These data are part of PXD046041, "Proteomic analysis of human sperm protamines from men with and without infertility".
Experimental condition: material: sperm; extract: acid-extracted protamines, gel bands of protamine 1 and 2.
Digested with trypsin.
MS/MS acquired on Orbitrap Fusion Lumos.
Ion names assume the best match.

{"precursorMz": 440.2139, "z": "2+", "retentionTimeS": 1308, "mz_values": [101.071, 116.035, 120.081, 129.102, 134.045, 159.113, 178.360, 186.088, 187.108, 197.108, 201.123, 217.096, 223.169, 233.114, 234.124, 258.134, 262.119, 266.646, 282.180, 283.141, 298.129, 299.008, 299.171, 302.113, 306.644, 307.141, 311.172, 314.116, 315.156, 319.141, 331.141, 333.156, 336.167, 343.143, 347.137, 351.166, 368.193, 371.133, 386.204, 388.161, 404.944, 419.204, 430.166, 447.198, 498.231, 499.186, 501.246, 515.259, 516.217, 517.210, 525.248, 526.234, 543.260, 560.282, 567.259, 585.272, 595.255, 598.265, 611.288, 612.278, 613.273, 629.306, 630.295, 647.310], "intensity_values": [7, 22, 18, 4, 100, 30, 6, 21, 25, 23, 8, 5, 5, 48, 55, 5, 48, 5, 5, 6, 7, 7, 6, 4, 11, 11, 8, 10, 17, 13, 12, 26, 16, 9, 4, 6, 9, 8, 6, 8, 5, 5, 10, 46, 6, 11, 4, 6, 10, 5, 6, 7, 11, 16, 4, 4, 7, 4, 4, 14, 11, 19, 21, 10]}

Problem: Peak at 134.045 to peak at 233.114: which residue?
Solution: With a residue mass of 99.068, valine (V) matches the gap of 99.069.

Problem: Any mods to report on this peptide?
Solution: No, there is none to report.

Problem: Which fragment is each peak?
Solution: y1 = 134.045, a2 = 234.124, y2 = 233.114, b2 = 262.119, b4 = 447.198, int SV-CO = 159.113, int FGQ = 333.156, int SV = 187.108, y1-H2O = 116.035, int GQ = 186.088, b6-NH3 = 630.295, b6-H2O = 629.306, Imm-F = 120.081, b5 = 560.282, b3 = 319.141, b5-NH3 = 543.260, b4-NH3 = 430.166, b6 = 647.310, int LS = 201.123, Imm-Q = 101.071, int GQL = 299.171, int GQLS = 386.204, a4 = 419.204, b3-NH3 = 302.113

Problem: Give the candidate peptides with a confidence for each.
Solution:
1. NFGQLSVD - 0.99

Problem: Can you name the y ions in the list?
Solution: y1 and y2.

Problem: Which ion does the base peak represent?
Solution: The identity of the m/z 134.045 peak is y1: the last residue (D), charge 1+.

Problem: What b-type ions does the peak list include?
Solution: b2, b3, b4, b5 and b6.